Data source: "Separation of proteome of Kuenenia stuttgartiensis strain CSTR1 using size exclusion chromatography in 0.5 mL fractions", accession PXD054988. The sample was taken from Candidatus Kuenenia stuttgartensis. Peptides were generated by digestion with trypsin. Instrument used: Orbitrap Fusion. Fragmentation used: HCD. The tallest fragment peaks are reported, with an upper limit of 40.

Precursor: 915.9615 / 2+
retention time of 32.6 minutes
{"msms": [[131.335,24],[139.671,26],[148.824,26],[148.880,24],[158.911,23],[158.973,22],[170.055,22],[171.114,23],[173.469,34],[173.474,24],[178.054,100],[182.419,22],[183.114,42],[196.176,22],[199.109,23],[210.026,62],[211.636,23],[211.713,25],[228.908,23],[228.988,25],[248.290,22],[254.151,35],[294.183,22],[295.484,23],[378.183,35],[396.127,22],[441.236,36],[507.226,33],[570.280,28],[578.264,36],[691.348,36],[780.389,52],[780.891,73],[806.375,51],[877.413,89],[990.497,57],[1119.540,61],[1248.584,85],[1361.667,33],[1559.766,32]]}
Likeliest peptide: VTAPTLEELADLAEC[Carbamidomethyl]AK
Confidence in the match: 99%
Modified residues: carbamidomethylation on C15
Chemical formula: C78H131N19O29S
Calculated monoisotopic mass: 1829.9081 Da
Intensity explained: 58%
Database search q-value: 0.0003
Protein match: Corrinoid/iron-sulfur protein large subunit (acsC_1, A0A2C9CDH8)
Specificity: one end was not made by the enzyme
Fragment assignments: int(PT-28) (171.11), b2-18 (183.11), int(PT) (199.11), b3-18 (254.15), y3 (378.18), int(PTLE) (441.24), y4 (507.23), int(PTLEE) (570.28), y5 (578.26), y6 (691.35), y14^2 (780.39), y14^2 iso1 (780.89), y7 (806.38), y8 (877.41), y9 (990.50), y10 (1119.54), y11 (1248.58), y12 (1361.67), y14 (1559.77)